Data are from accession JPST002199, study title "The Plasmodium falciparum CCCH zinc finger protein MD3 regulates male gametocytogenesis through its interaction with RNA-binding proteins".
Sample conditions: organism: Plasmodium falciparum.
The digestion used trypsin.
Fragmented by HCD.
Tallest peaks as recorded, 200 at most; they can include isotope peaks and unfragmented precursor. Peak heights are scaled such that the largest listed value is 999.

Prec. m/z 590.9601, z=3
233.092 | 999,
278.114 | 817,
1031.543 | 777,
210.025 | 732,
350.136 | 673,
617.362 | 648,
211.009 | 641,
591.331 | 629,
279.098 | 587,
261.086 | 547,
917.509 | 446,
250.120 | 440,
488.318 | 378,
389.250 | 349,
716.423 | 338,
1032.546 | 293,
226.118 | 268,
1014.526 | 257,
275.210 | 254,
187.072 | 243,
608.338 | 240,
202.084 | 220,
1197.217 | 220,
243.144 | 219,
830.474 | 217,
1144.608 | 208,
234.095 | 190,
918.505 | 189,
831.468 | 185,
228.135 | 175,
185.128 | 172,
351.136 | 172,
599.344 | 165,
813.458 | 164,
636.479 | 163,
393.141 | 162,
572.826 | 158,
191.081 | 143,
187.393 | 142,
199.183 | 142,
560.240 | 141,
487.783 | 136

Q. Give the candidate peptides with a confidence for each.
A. YNYDALNSNVEVNKK (0.99)

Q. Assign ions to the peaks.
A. y2 275.21, y3 389.25, y4 488.32, y5 617.36, y6 716.42, y7 830.47, y8 917.51, y9 1031.54, y10^2 572.83, y11^2 608.34, b2 278.11, y5-H2O 599.34, y7-NH3 813.46, y9-NH3 1014.53, b2-NH3 261.09, a2 250.12, internal AL 185.13, internal DA 187.07, internal NS 202.08, internal LN 228.14, internal NK 243.14, internal YD 279.10, internal YDA 350.14, internal NYD 393.14, y8 iso1 918.51, y9 iso1 1032.55

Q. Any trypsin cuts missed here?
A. Missed sites: 1, after K14.

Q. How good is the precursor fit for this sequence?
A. Compared with the calculated m/z (590.9601), the error amounts to 0.0 ppm.

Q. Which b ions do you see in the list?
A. b2.